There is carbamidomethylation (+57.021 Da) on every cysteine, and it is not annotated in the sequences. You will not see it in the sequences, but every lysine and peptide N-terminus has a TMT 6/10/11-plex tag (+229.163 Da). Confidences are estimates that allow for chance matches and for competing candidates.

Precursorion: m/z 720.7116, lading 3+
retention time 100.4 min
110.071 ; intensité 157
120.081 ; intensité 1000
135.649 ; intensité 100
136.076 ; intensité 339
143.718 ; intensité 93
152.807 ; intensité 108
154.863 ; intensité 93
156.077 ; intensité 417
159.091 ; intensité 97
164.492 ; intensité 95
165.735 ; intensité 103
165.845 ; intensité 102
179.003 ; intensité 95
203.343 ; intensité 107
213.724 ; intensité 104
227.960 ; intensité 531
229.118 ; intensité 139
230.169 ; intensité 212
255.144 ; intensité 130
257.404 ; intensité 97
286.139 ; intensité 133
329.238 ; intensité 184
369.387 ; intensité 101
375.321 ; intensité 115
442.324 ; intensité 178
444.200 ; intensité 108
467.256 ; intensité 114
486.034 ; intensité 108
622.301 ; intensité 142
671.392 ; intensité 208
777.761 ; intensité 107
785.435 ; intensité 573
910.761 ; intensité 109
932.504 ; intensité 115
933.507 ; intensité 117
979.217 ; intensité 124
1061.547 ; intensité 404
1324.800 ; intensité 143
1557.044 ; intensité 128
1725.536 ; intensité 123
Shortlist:
1. VINDNFEIVEGLMTTVH (prob. 99%)
Precursor mass error: -0.3 ppm; Backbone bonds with an ion: 8 of 16; Observed mass: 2159.113 Da; Peptide ends: one end was not made by the enzyme; Order not fixed by the main ion series: N3-D4, I8-T15
Fragment annotation:
120.081,Imm-F
785.435,b(5)
156.077,y(1)
1061.547,b(7)
230.169,cleaved tag
671.392,b(4)
329.238,b(1)
442.324,b(2)
110.071,Imm-H
229.118,int. VE
286.139,int. VEG
255.144,y(2)
933.507,b(6) isotope
932.504,b(6)

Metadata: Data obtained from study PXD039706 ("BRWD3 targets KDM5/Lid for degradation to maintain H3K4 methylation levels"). The sample is from Drosophila melanogaster. 18-24 h embryos lysed in NP40 buffer; anti-HA magnetic bead IP; methanol/chloroform precipitation, trypsin digestion, TMT10plex labelling, pooled; MudPIT (C18/SCX) nanoLC-MS/MS with data-dependent HCD on Orbitrap. Sample details: material: embryos; time: 18-24 h after egg laying; extract: anti-HA immunoprecipitation; mixed conditions: BRWD3-HA IP and Oregon-R control IP, 3 replicates each. The protein sample was treated with trypsin for digestion. The fragmentation method was HCD, and the measurements were made on Orbitrap Fusion.